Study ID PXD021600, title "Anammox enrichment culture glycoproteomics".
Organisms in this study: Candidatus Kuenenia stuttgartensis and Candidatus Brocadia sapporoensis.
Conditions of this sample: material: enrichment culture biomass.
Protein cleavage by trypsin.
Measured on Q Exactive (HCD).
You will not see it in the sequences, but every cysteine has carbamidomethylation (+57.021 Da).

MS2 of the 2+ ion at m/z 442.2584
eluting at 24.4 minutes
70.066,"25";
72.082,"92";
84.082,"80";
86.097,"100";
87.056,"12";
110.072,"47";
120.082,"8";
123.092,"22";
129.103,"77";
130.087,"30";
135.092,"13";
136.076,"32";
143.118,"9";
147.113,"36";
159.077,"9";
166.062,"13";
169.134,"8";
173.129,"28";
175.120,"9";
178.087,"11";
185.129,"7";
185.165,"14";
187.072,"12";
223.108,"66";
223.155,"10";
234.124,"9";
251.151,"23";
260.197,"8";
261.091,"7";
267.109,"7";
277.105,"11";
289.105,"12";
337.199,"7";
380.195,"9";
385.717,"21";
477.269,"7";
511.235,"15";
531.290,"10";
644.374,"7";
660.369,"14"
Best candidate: LHEMLIK - 99%
Modified residues: none
Elemental formula: C40H70N10O10S
Monoisotopic mass: 882.4997 Da
Matched intensity: 49%
Bonds covered: 6 of 6
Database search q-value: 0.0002
Protein match: Adenosylhomocysteinase (ahcY, Q1PUP9)
Residues: 176-182
Measured neutral mass: 882.502 Da
Order not fixed by the main ion series: none
Fragment ions: 84.082 immonium K-NH3, 86.097 immonium L/I, 110.072 immonium H, 129.103 y1-H2O, 130.087 y1-NH3, 147.113 y1, 223.155 a2, 251.151 b2, 260.197 y2, 380.195 b3, 385.717 y6²⁺, 511.235 b4